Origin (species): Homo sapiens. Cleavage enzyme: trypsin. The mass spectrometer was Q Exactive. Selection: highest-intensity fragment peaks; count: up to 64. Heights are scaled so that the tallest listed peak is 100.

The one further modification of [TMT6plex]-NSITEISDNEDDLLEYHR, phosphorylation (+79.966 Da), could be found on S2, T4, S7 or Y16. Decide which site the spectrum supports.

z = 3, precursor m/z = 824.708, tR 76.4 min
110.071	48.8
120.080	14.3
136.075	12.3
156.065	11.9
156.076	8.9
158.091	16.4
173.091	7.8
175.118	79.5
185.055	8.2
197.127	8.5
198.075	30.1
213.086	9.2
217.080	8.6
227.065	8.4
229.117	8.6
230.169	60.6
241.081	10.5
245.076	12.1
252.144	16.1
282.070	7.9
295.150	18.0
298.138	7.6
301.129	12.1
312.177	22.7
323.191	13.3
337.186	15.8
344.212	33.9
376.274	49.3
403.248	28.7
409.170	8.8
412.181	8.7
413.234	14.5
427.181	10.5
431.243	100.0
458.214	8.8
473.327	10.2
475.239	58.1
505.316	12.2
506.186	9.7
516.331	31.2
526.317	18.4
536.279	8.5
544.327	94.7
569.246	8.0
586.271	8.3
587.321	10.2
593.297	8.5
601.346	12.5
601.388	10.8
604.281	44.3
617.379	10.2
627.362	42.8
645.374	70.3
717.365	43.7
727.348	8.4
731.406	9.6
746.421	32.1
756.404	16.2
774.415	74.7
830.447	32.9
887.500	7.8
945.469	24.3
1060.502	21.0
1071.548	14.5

Modified at S7: [TMT6plex]-NSITEIS[Phospho]DNEDDLLEYHR. S7 fits b4 at 645.374, b5 at 774.415 and b6 at 887.500; the alternative, T4, fails to. b2 at 431.243, b3 at 544.327 and b5 at 774.415 can be matched with the modification on S7, but not with it on S2. Supporting ion data: y3 at 475.239, y4 at 604.281 and y5 at 717.365. Fit: S7, not Y16.

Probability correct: 0.99
Fragment ions:
  431.243 b2
  544.327 b3
  175.118 y1
  774.415 b5
  645.374 b4
  230.169 whole tag
  475.239 y3
  110.071 imm(H)
  604.281 y4
  717.365 y5
  627.362 b4-H2O
  344.212 b1
  830.447 y6
  746.421 a5
  516.331 a3
  403.248 a2
  945.469 y7
  312.177 y2
  1060.502 y8
  526.317 b3-H2O
  295.150 y2-NH3
  158.091 y1-NH3
  756.404 b5-H2O
  413.234 b2-H2O
  1071.548 b8-H3PO4
  136.075 imm(Y)
  245.076 int. ED
  301.129 int. YH
  617.379 a4
  458.214 y3-NH3
  217.080 int. ED-CO
  229.117 int. DL
  227.065 int. ED-H2O
  586.271 y4-H2O
  887.500 b6